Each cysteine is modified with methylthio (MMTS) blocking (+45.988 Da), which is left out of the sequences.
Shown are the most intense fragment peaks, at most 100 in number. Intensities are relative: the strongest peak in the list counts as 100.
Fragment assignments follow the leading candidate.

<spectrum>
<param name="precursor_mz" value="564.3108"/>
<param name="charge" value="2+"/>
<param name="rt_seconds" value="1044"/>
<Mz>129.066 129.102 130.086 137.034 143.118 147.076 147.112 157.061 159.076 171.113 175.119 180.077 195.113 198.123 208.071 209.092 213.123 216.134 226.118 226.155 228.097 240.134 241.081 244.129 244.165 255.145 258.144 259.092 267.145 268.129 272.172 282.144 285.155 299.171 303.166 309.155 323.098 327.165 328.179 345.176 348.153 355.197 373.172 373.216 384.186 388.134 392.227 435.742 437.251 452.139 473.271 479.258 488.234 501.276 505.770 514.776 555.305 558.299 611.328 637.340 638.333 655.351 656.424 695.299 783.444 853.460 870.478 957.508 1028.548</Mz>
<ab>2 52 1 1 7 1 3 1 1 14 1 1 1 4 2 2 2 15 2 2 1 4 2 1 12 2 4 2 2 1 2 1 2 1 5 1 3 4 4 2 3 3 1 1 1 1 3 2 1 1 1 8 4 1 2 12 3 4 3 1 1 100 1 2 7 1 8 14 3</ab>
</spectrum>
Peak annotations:
mz,ion
175.12,y1
272.17,y2
373.22,y3
501.28,y4
558.30,y5
655.35,y6
328.18,y6²⁺
783.44,y7
392.23,y7²⁺
870.48,y8
435.74,y8²⁺
957.51,y9
479.26,y9²⁺
1028.55,y10
514.78,y10²⁺
171.11,b2
258.14,b3
345.18,b4
473.27,b5
255.15,y2-NH3
637.34,y6-H2O
505.77,y10-H2O²⁺
240.13,b3-H2O
327.17,b4-H2O
143.12,a2
555.31,precursor-H2O²⁺
159.08,int(AS)
198.12,int(SK-H2O)
216.13,int(SK)
226.16,int(KP)
285.16,int(SSK-H2O)
303.17,int(SSK)
384.19,int(PGQT)
Top candidate: VASSKPGQTPR, confident
Modified residues: none | Theoretical neutral mass: 1126.6095 Da | Error: -2.1 ppm | Explained intensity: 67% | Cleavages seen: 10 of 10 | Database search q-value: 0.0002 | Specificity: one end was not made by the enzyme | Stretches of unproven order: none

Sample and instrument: Taxonomy: Marchantia polymorpha. Peptides were produced with trypsin as the protease. The mass spectrometer used was Orbitrap Exploris 480, with HCD as the fragmentation method.